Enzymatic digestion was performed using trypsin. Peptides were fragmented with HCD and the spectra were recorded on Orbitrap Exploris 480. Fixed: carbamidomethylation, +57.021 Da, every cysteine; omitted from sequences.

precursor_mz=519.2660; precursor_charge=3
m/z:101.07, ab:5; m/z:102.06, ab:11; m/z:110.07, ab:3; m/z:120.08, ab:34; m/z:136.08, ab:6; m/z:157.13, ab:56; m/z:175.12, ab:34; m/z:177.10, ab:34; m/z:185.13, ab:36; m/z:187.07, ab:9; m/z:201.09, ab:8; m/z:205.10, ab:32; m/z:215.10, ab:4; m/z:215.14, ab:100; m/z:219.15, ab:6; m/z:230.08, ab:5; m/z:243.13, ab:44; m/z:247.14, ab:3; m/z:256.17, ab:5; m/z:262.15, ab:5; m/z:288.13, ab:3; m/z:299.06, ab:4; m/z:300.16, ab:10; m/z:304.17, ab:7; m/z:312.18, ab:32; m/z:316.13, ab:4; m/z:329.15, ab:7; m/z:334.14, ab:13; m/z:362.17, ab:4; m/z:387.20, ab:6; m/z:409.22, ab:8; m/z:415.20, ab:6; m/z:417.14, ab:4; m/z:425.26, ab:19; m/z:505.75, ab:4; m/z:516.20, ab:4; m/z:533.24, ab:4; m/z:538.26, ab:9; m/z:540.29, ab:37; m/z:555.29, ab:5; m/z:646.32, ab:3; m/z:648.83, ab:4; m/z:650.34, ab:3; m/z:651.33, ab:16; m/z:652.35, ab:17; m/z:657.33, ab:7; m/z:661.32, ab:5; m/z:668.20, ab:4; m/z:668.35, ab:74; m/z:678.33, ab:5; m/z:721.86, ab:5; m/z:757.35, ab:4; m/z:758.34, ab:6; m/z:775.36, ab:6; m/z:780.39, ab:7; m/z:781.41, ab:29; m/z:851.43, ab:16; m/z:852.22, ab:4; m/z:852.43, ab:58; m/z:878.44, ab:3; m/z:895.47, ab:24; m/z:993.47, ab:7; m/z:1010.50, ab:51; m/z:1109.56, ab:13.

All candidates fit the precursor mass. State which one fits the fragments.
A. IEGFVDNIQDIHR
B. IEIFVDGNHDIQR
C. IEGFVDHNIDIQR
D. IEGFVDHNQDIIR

A
Totals of matched b and y ions: 16 for A, 5 for B, 11 for C and 11 for D.

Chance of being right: 99%
Ions assigned:
175.12,y_1
312.18,y_2
425.26,y_3
540.29,y_4
668.35,y_5
895.47,y_7
1010.50,y_8
505.75,y_8²⁺
1109.56,y_9
555.29,y_9²⁺
657.33,y_11²⁺
721.86,y_12²⁺
243.13,b_2
300.16,b_3
661.32,b_6
775.36,b_7
650.34,y_5-H2O
993.47,y_8-NH3
648.83,y_11-NH3²⁺
757.35,b_7-H2O
758.34,b_7-NH3
215.14,a_2
177.10,int. GF-CO
187.07,int. EG
205.10,int. GF
215.10,int. VD
219.15,int. FV-CO
230.08,int. DN
247.14,int. FV
304.17,int. GFV
316.13,int. EGF-H2O
329.15,int. VDN
334.14,int. EGF
362.17,int. FVD
101.07,imm Q
102.06,imm E
110.07,imm H
120.08,imm F
Further peaks fit a co-eluting peptide: ALAELEFSR [z=2] - b_2 185.13, b_3 256.17, y_2 262.15, y_3 409.22, y_4 538.26, y_6 780.39, y_7 851.43